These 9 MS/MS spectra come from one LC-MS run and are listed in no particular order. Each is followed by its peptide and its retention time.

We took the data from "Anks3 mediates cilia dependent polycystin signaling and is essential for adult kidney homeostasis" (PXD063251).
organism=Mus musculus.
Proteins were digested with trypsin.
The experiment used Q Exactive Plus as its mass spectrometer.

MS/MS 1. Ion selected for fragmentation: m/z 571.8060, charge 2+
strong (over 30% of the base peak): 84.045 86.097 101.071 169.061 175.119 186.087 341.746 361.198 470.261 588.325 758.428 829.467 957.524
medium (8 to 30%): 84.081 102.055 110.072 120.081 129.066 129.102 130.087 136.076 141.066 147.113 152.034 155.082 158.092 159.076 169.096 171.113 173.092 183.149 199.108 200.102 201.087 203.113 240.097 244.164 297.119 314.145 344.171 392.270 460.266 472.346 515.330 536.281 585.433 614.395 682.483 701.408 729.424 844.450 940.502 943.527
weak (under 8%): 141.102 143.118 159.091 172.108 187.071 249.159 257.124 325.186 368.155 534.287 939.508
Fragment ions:
m/z 84.045: imm Q-NH3
m/z 86.097: imm L/I
m/z 101.071: imm Q
m/z 129.066: int(AG)
m/z 143.118: int(GL-CO)
m/z 158.092: a2
m/z 159.091: imm W
m/z 169.061: b2-NH3
m/z 171.113: int(GL)
m/z 172.108: int(QA-CO)
m/z 175.119: y1
m/z 186.087: b2
m/z 200.102: int(QA)
m/z 257.124: int(QQ)
m/z 297.119: b3-NH3
m/z 314.145: b3
m/z 344.171: y2-NH3
m/z 361.198: y2
m/z 368.155: b4-NH3
m/z 460.266: y3
m/z 588.325: y4
m/z 701.408: y5
m/z 758.428: y6
m/z 829.467: y7
m/z 940.502: y8-NH3
m/z 957.524: y8
Ranking:
  GQQAGLQVWR	99%
Retention time: 72.9 min

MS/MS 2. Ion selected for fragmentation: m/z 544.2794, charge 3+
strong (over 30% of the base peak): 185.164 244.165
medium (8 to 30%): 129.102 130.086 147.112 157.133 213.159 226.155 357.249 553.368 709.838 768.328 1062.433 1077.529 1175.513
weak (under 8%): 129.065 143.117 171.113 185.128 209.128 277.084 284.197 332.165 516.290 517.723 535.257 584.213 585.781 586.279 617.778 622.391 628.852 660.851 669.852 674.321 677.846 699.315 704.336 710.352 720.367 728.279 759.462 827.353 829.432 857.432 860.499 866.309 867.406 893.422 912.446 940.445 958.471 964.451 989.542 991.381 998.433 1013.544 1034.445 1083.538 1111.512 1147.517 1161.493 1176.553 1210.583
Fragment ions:
m/z 129.102: y1-H2O
m/z 130.086: y1-NH3
m/z 143.117: int(VA-CO)
m/z 147.112: y1
m/z 157.133: int(AL-CO)
m/z 171.113: int(VA)
m/z 185.128: int(AL)
m/z 185.164: a2
m/z 213.159: b2
m/z 226.155: y2-H2O
m/z 244.165: y2
m/z 277.084: int(M[+15.9949]E)
m/z 284.197: b3
m/z 332.165: int(ALM[+15.9949])
m/z 357.249: y3
m/z 535.257: y9-H2O++
m/z 553.368: y5
m/z 585.781: y10-CH4SO++
m/z 586.279: y10-CH4SO++ isotope
m/z 617.778: y10++
m/z 622.391: y6-H3PO4
m/z 660.851: y12-H3PO4++
m/z 674.321: y11++
m/z 709.838: y12++
m/z 720.367: y6
m/z 857.432: y7
m/z 860.499: y8-H3PO4
m/z 958.471: y8
m/z 989.542: y9-H3PO4
m/z 1077.529: b10-H3PO4
m/z 1111.512: b10-CH4SO
m/z 1147.517: a10
m/z 1175.513: b10
m/z 1210.583: b11-CH4SO
Ranking:
  IVALM[+15.9949]ETHS[+79.9663]PVLPK	99%
Retention time: 81.7 min

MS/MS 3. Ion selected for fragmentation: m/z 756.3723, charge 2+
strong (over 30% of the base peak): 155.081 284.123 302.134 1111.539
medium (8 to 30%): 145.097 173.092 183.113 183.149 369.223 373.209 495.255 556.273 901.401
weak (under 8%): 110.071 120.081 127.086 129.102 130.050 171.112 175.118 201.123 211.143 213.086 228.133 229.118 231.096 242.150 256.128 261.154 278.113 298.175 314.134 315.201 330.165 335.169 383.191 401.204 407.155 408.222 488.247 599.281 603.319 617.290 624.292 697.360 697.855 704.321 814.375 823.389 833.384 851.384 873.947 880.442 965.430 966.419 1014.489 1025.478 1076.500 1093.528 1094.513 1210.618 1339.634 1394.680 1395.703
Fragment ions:
m/z 120.081: imm F
m/z 129.102: y1-H2O
m/z 145.097: a2
m/z 155.081: b2-H2O
m/z 173.092: b2
m/z 183.113: int(LS-H2O)
m/z 183.149: int(PL-CO)
m/z 201.123: int(LS)
m/z 211.143: int(PL)
m/z 213.086: int(TE-H2O)
m/z 229.118: int(EV)
m/z 231.096: int(TE)
m/z 261.154: y2
m/z 278.113: int(SW[+3.9949])
m/z 284.123: b3-H2O
m/z 298.175: int(PLS)
m/z 302.134: b3
m/z 330.165: int(TEV)
m/z 373.209: a4
m/z 383.191: b4-H2O
m/z 401.204: b4
m/z 407.155: int(SW[+3.9949]E)
m/z 408.222: y3
m/z 488.247: int(PLSW[+3.9949])
m/z 495.255: y4
m/z 556.273: y9++
m/z 617.290: int(PLSW[+3.9949]E)
m/z 624.292: y5
m/z 704.321: int(PLSW[+3.9949]ES)
m/z 814.375: y6
m/z 901.401: y7
m/z 1014.489: y8
m/z 1093.528: y9-H2O
m/z 1094.513: y9-NH3
m/z 1111.539: y9
m/z 1210.618: y10
m/z 1339.634: y11
Ranking:
  ATEVPLSW[+3.9949]ESFNK	90%
Retention time: 106.5 min

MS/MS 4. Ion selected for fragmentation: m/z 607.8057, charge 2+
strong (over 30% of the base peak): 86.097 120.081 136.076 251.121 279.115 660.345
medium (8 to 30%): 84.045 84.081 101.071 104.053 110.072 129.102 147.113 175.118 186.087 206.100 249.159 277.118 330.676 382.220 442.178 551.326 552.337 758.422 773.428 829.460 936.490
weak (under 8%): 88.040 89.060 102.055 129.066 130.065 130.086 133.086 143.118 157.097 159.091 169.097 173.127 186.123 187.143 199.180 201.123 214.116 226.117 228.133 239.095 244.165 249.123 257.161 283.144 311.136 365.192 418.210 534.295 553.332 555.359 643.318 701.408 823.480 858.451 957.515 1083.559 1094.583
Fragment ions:
m/z 84.045: imm Q-NH3
m/z 86.097: imm L/I
m/z 101.071: imm Q
m/z 104.053: imm M
m/z 120.081: imm F
m/z 136.076: imm Y
m/z 226.117: int(PQ)
m/z 251.121: a2
m/z 279.115: b2
m/z 283.144: int(FY-CO)
m/z 311.136: int(FY)
m/z 330.676: y5++
m/z 382.220: int(PQR)
m/z 418.210: y3-NH3
m/z 442.178: b3
m/z 643.318: y5-NH3
m/z 660.345: y5
m/z 773.428: y6
m/z 1083.559: y8
Ranking:
  MFYIPQRPY	99%
Retention time: 106.3 min

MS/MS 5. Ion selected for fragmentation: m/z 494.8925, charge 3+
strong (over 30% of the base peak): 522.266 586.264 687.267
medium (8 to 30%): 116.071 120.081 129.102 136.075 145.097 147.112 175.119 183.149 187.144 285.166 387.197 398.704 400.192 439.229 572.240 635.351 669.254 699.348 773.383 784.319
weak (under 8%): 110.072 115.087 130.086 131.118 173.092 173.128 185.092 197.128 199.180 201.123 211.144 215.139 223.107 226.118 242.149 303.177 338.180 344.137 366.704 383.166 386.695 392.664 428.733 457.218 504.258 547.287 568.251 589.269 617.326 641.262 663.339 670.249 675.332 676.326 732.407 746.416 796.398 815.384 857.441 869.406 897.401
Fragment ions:
m/z 136.075: imm Y
m/z 175.119: y1
m/z 183.149: int(PL-CO)
m/z 211.144: int(PL)
m/z 285.166: b2
m/z 338.180: y2
m/z 344.137: b6++
m/z 366.704: y6-CH4SO++
m/z 383.166: b3-NH3
m/z 392.664: b7++
m/z 398.704: y6++
m/z 400.192: b3
m/z 439.229: y3
m/z 457.218: b4
m/z 522.266: y4-CH4SO
m/z 568.251: y4-H2O
m/z 572.240: b5
m/z 586.264: y4
m/z 635.351: y5-CH4SO
m/z 669.254: b6-H2O
m/z 687.267: b6
m/z 699.348: y5
m/z 732.407: y6-CH4SO
m/z 784.319: b7
m/z 796.398: y6
m/z 869.406: a8
m/z 897.401: b8
Ranking:
  RQN[+0.9840]GDDPLM[+15.9949]TYR	98%
Retention time: 51.8 min

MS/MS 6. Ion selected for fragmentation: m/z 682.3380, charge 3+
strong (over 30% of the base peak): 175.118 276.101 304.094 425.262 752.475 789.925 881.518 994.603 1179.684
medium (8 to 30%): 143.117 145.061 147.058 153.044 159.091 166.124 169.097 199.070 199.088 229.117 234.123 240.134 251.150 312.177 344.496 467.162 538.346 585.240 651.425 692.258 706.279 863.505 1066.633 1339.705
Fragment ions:
m/z 169.097: int(PA)
m/z 175.118: y1
m/z 240.134: int(PAA)
m/z 251.150: int(IH)
m/z 276.101: a2
m/z 304.094: b2
m/z 312.177: y2
m/z 425.262: y3
m/z 467.162: b3
m/z 538.346: y4
m/z 585.240: int(PAAC[+57.0215]NA)
m/z 651.425: y5
m/z 706.279: b6
m/z 752.475: y6
m/z 789.925: y14++
m/z 863.505: y7-H2O
m/z 881.518: y7
m/z 994.603: y8
m/z 1179.684: y10
m/z 1339.705: y11
Ranking:
  C[+57.0215]E[+14.0157]YPAAC[+57.0215]NALETLLIHR	90%
Retention time: 137.0 min

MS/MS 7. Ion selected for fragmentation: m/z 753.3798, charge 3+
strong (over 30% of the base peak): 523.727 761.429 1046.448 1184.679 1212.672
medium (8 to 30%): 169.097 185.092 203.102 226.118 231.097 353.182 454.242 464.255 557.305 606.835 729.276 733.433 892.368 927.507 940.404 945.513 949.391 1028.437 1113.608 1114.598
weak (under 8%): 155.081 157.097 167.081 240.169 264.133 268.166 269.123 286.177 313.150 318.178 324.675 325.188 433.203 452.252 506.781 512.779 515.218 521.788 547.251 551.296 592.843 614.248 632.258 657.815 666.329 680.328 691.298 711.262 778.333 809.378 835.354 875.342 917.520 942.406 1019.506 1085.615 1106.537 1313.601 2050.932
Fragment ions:
m/z 155.081: int(PG)
m/z 157.097: int(PS-CO)
m/z 167.081: int(PS-H2O)
m/z 169.097: int(PA)
m/z 185.092: int(PS)
m/z 268.166: int(PAV)
m/z 269.123: int(PGGG)
m/z 318.178: y3
m/z 324.675: b6++
m/z 325.188: int(AVPG)
m/z 353.182: int(PSPA)
m/z 433.203: y4
m/z 452.252: int(PSPAV)
m/z 454.242: b4
m/z 464.255: b9-H2O++
m/z 512.779: b10-H2O++
m/z 515.218: y12-NH3++
m/z 521.788: b10++
m/z 523.727: y12++
m/z 547.251: y5
m/z 551.296: b5
m/z 557.305: b11++
m/z 606.835: b12++
m/z 691.298: y7
m/z 733.433: a7
m/z 761.429: b7
m/z 778.333: y8
m/z 835.354: y9
m/z 875.342: y10-NH3
m/z 892.368: y10
m/z 917.520: a9
m/z 927.507: b9-H2O
m/z 945.513: b9
m/z 949.391: y11
m/z 1028.437: y12-H2O
m/z 1046.448: y12
m/z 1085.615: a11
m/z 1113.608: b11
m/z 1184.679: a12
m/z 1212.672: b12
m/z 1313.601: y15
Ranking:
  RPAEPPLPSPAVPGGGSGSNN[+0.9840]GNK	98%
Retention time: 69.6 min

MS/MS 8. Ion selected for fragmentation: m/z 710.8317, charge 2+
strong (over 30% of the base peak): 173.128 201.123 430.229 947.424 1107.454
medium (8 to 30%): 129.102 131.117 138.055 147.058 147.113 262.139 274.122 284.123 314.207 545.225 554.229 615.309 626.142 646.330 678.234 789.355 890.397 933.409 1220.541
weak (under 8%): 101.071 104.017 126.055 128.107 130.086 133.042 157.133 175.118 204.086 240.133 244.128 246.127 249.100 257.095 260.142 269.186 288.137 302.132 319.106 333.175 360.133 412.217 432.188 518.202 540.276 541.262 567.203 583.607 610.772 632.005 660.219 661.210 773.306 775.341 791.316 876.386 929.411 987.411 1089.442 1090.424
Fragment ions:
m/z 101.071: imm Q
m/z 129.102: y1-H2O
m/z 130.086: y1-NH3
m/z 133.042: imm C(cam)
m/z 147.113: y1
m/z 173.128: a2
m/z 201.123: b2
m/z 244.128: y2-H2O
m/z 260.142: int(LC[+71.0371]-CO)
m/z 262.139: y2
m/z 284.123: int(PAD)
m/z 288.137: int(LC[+71.0371])
m/z 314.207: b3
m/z 319.106: int(GTC[+57.0215])
m/z 333.175: y3
m/z 412.217: y4-H2O
m/z 430.229: y4
m/z 540.276: y5-H2O
m/z 541.262: y5-NH3
m/z 545.225: y10-H2O++
m/z 554.229: y10++
m/z 610.772: y11++
m/z 615.309: y6
m/z 775.341: y7
m/z 876.386: y8
m/z 933.409: y9
m/z 1089.442: y10-H2O
m/z 1090.424: y10-NH3
m/z 1107.454: y10
m/z 1220.541: y11
Ranking:
  TVLC[+71.0371]GTC[+57.0215]GQPADK	90%
Retention time: 41.8 min

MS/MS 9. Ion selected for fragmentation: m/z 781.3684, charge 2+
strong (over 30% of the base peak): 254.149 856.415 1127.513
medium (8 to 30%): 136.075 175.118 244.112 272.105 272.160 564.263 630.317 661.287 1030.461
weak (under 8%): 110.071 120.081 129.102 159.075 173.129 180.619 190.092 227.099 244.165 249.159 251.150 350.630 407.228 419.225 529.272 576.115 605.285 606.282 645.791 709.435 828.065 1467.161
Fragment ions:
m/z 136.075: imm Y
m/z 159.075: b2
m/z 175.118: y1
m/z 244.112: int(PC[+71.0371]-CO)
m/z 244.165: a3
m/z 254.149: b3-H2O
m/z 272.105: int(PC[+71.0371])
m/z 272.160: b3
m/z 529.272: y4
m/z 564.263: y9++
m/z 630.317: y5
m/z 645.791: y10++
m/z 856.415: y7
m/z 1030.461: y8
m/z 1127.513: y9
Ranking:
  ASLYPC[+71.0371]PETPQER	90%
Retention time: 65.7 min